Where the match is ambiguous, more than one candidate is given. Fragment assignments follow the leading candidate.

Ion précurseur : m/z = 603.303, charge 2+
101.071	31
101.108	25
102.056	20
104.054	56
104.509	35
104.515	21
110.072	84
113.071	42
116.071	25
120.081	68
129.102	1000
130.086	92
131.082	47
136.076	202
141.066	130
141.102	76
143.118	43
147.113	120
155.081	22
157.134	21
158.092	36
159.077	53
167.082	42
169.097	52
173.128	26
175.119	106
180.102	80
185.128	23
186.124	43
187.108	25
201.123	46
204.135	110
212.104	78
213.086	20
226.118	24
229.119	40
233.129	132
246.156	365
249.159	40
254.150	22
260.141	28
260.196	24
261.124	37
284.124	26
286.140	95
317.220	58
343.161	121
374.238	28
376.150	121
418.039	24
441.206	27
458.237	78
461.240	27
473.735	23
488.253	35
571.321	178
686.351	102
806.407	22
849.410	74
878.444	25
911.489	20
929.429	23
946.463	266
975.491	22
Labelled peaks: 101.11 [immonium K], 104.05 [immonium M], 136.08 [immonium Y], 158.09 [y1-NH3], 175.12 [y1], 246.16 [y2], 260.14 [b2], 284.12 [internal PDA], 376.15 [internal PYD], 441.21 [y4-NH3], 458.24 [y4], 473.74 [y8^2+], 571.32 [y5], 686.35 [y6], 849.41 [y7], 929.43 [y8-NH3], 946.46 [y8]
Peptide: MKPYDLPDAR
Conf.: 0.99
Modifications: none; Chemical formula: C53H84N14O16S; Bonds covered: 7 of 9; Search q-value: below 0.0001; Observed mass: 1204.591 Da; Order not fixed by the main ion series: M1-K2, P7-D8

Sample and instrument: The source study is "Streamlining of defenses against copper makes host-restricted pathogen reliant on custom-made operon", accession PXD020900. Sampled organism(s): Bordetella bronchiseptica. Sample details: material: cells; medium: Stainer-Scholte medium. Protein digestion was performed with trypsin. Data were collected on Q Exactive.